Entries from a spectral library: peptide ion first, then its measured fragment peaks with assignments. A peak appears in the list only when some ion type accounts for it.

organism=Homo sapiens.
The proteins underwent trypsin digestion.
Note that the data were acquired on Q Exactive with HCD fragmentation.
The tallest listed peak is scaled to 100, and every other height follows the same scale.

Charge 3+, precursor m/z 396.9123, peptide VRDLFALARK
112.087 : 6 "immonium R-NH3"
120.081 : 100 "b2-NH3++"
129.102 : 17 "y1-H2O+"
130.086 : 6 "y1-NH3+"
147.113 : 8 "y1+"
244.172 : 9 "y4++"
371.203 : 27 "b3+"
374.251 : 31 "y3+"
456.290 : 10 "a4+"
484.287 : 48 "b4+"
487.334 : 39 "y4+"
558.371 : 43 "y5+"
603.361 : 11 "a5+"
631.355 : 30 "b5+"
674.397 : 10 "a6+"
702.392 : 18 "b6+"
Certainty: 99%

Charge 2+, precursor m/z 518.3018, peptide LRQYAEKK
101.108 : 4 "immonium K"
102.055 : 2 "immonium E"
129.102 : 98 "y1-H2O+"
130.086 : 29 "y1-NH3+"
147.113 : 50 "y1+"
253.166 : 10 "b2-NH3+"
257.196 : 7 "y2-H2O+"
258.181 : 4 "y2-NH3+"
270.192 : 7 "b2+"
275.207 : 30 "y2+"
381.224 : 2 "b3-NH3+"
386.239 : 2 "y3-H2O+"
404.248 : 2 "y3+"
509.295 : 15 "precursor-H2O++"
533.318 : 2 "a4+"
561.314 : 7 "b4+"
604.354 : 10 "a5+"
615.322 : 2 "b5-NH3+"
632.350 : 24 "b5+"
733.397 : 29 "a6+"
744.367 : 2 "b6-NH3+"
761.392 : 100 "b6+"
766.405 : 2 "y6+"
889.487 : 77 "b7+"
Certainty: 99%

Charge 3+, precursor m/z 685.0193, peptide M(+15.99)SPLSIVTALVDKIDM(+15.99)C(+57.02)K
129.102 : 100 "y1-H2O+"
147.113 : 17 "y1+"
183.149 : 50 "int. PL-CO"
201.123 : 19 "int. LS"
207.080 : 84 "a2+"
211.144 : 30 "int. PL"
235.075 : 62 "b2+"
280.165 : 31 "int. SPL-H2O"
298.176 : 35 "int. SPL"
411.259 : 20 "int. PLSI"
454.178 : 19 "y3+"
569.205 : 18 "y4+"
655.327 : 20 "y11++"
682.289 : 15 "y5+"
704.862 : 36 "y12++"
761.403 : 20 "y13++"
772.918 : 22 "y14-CH4SO++"
804.918 : 65 "y14++"
810.382 : 20 "y6+"
861.460 : 18 "y15++"
877.987 : 17 "y16-CH4SO++"
909.988 : 38 "y16++"
925.410 : 36 "y7+"
1024.478 : 41 "y8+"
1137.561 : 30 "y9+"
1208.601 : 21 "y10+"
1245.649 : 19 "y11-CH4SO+"
1309.648 : 45 "y11+"
1408.717 : 26 "y12+"
Certainty: 99%